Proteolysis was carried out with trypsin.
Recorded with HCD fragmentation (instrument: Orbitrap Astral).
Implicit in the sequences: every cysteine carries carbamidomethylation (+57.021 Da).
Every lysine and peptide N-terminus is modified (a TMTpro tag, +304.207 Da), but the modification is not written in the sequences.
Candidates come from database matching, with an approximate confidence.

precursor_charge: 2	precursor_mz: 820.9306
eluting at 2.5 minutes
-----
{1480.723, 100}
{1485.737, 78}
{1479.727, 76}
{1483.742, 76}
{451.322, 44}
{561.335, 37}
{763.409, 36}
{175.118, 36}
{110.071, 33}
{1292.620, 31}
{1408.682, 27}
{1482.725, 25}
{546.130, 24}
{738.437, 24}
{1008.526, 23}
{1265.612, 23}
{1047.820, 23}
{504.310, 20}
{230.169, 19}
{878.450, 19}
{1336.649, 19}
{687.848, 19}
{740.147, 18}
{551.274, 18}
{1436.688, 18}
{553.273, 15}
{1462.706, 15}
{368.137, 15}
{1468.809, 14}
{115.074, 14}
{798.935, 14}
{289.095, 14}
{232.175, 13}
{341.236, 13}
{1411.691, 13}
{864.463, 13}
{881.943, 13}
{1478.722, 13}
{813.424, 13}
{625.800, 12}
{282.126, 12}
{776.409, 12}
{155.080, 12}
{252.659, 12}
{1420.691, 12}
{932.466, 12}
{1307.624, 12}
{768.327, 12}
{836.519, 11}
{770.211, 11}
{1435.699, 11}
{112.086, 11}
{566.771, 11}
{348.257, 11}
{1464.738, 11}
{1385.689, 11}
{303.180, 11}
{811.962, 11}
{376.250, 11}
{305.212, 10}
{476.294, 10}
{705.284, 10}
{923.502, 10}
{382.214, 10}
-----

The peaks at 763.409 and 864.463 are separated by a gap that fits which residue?
Subtraction gives 101.054, which matches the residue mass of threonine (T) (101.048).

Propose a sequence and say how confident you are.
AGACVTSESTVVR
Reliability: very strong

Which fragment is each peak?
imm R-NH3 = 112.09 | y1 = 175.12 | intact tag = 305.21 | a1 = 348.26 | b1 = 376.25 | b3 = 504.31 | y5 = 561.34 | b5 = 763.41 | b6 = 864.46 | y8 = 878.45 | y12 = 1265.61

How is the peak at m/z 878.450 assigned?
m/z 878.450 is y8: the last 8 residues (TSESTVVR), charge 1+.

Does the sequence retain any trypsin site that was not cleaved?
No missed sites.